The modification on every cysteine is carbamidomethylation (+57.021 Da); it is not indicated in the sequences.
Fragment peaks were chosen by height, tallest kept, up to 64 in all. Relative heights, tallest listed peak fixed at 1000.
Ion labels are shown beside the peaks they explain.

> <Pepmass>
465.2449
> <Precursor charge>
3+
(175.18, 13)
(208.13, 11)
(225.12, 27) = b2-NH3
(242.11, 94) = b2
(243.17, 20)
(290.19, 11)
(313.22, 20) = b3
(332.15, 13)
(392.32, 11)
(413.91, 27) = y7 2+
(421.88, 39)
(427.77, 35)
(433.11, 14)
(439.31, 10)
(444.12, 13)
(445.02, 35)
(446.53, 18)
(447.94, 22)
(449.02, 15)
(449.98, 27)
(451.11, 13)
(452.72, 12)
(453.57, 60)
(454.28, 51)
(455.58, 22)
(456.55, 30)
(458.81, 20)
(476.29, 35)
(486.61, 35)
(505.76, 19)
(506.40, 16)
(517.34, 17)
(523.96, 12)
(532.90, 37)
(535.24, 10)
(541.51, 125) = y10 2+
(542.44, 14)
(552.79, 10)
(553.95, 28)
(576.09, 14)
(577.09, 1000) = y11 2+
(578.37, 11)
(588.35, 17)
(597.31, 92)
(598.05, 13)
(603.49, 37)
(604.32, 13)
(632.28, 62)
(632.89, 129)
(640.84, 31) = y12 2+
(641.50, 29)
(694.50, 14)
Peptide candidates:
1. LQAAALHAQAEDR - 0.99
Modified residues: none; Elemental formula: C58H96N20O20; Cleavages seen: 4 of 12

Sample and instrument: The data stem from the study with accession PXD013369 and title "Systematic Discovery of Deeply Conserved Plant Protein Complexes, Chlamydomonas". The origin of the sample is Chlamydomonas reinhardtii. Sample details: run type: fraction series; strain: UTEX 2337 (cell wall-less); material: whole cells; extract: nuclear extract (CelLytic PN kit); method: size exclusion fractionation (BioSep-SEC-s4000), Orbitrap Fusion; fraction: 27. The protease used was trypsin. The fragment scans are low resolution (about ±0.5 m/z).